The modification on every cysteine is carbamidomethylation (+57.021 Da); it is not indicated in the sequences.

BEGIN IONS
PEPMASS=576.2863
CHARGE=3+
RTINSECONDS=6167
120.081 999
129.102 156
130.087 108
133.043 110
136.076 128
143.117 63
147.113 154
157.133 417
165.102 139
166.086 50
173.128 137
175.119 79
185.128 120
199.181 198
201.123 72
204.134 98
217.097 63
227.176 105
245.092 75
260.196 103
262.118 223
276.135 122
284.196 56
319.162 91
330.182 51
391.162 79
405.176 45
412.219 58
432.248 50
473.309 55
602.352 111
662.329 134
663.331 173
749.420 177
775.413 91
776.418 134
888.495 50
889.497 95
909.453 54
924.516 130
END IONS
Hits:
#1 AIFQEAGTCFENVIK, probability 99%
PTMs: only the fixed ones | Chemical formula: C77H119N19O24S | Monoisotopic mass: 1725.8396 Da | Cleavages seen: 7 of 14 | Measured neutral mass: 1725.837 Da
Labelled peaks: [(147.113, "y1"), (260.196, "y2"), (473.309, "y4"), (602.352, "y5"), (749.420, "y6"), (909.453, "y7"), (185.128, "b2"), (129.102, "y1-H2O"), (130.087, "y1-NH3"), (157.133, "a2"), (276.135, "int(FQ)"), (391.162, "int(FEN)"), (405.176, "int(FQE)"), (120.081, "imm. F"), (133.043, "imm. C(cam)")]

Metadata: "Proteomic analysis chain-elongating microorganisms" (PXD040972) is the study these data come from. Protein cleavage by trypsin. Measured on Q Exactive (HCD).